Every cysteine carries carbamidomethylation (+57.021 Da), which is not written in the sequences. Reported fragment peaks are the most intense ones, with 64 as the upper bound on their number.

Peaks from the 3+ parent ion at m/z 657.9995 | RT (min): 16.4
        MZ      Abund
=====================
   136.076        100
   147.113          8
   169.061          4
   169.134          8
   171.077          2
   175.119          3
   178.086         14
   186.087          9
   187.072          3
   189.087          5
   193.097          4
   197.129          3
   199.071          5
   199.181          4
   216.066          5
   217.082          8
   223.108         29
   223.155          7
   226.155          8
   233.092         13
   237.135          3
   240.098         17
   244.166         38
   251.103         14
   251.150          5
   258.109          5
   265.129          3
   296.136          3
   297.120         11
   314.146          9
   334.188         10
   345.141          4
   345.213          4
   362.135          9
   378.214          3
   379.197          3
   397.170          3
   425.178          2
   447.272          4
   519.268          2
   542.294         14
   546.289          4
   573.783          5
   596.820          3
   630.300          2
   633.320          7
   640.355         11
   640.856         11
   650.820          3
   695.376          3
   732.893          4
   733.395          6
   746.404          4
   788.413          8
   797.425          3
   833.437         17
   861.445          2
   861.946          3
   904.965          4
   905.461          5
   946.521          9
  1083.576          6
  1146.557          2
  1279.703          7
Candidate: YSEQGQPVHISLSGGSTPK
Certainty: 99%
Alternative assignments: none
PTMs: none
Calculated mass: 1970.9698 Da
Intensity explained: 84%
Protein: 6-phosphogluconolactonase (pgl, A0AAW4BD82)
Organism: Vibrio anguillarum
Labelled peaks:
136.076: imm(Y)
244.166: y2
223.108: a2
833.437: y9
240.098: int. EQ-H2O
251.103: b2
542.294: y11^2
233.092: b2-H2O
640.856: y13^2 isotope
640.355: y13^2
334.188: int. PVH
186.087: int. QG
946.521: y10
314.146: int. QGQ
362.135: b3-H2O
226.155: y2-H2O
147.113: y1
788.413: y16-NH3^2
169.134: int. PV-CO
217.082: int. SE
633.320: y7
223.155: int. HI-CO
1279.703: y13
1083.576: y11
733.395: y15^2 isotope
199.071: int. SE-H2O
258.109: int. EQ
905.461: y18^2 isotope
189.087: int. ST
251.150: int. HI
546.289: y6
732.893: y15^2
345.213: y3
447.272: int. PVHI
746.404: y8
345.141: int. SEQ
904.965: y18^2
861.946: y17^2 isotope
695.376: y14-H2O^2
197.129: int. PV
237.135: int. VH
171.077: int. ST-H2O
861.445: y17^2

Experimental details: Origin (species): Vibrio anguillarum. Enzymatic digestion was performed using trypsin. Spectra from Q Exactive, fragmentation method HCD.